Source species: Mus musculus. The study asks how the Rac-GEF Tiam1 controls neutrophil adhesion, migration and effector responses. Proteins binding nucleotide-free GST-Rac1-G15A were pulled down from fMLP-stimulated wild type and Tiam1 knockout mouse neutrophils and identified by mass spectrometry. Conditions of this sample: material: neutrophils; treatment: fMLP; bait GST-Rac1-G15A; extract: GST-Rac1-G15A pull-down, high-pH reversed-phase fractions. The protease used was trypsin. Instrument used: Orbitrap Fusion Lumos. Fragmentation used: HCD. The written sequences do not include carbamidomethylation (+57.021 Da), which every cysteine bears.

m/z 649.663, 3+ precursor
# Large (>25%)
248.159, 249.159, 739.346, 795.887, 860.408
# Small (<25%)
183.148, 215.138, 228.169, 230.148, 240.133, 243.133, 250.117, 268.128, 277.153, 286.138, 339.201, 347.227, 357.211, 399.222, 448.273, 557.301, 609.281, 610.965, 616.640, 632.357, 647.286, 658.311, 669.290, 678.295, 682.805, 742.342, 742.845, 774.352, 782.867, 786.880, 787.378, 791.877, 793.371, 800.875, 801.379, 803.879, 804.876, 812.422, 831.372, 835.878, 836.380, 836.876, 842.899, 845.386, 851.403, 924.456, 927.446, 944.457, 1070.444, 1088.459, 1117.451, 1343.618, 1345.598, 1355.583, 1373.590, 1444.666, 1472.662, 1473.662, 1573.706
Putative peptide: VKELLAN[Deamidated]RDDCPSTVTK
How sure: 95%
Alternatives: nothing close
Chemical formula: C81H139N23O30S; Calculated mass: 1945.9779 Da; Intensity explained: 61%; Backbone bonds with an ion: 10 of 16; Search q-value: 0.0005; Taxon: Mus musculus; Measured neutral mass: 1945.967 Da
Annotation:
y2: 248.159
y3: 347.227
y4: 448.273
y6: 632.357
y11++: 647.286
y12++: 682.805
y13++: 739.346
y14++: 795.887
y15++: 860.408
y16++: 924.456
y16+++: 616.640
b2: 228.169
b3: 357.211
b11++: 658.311
b14++: 800.875
y2-H2O: 230.148
y14-H2O++: 786.880
y14-NH3++: 787.378
y15-H2O++: 851.403
b3-H2O: 339.201
b14-H2O++: 791.877
internal EL-CO: 215.138
internal EL: 243.133
internal PST-H2O: 268.128
internal PST: 286.138
b14++ iso1: 801.379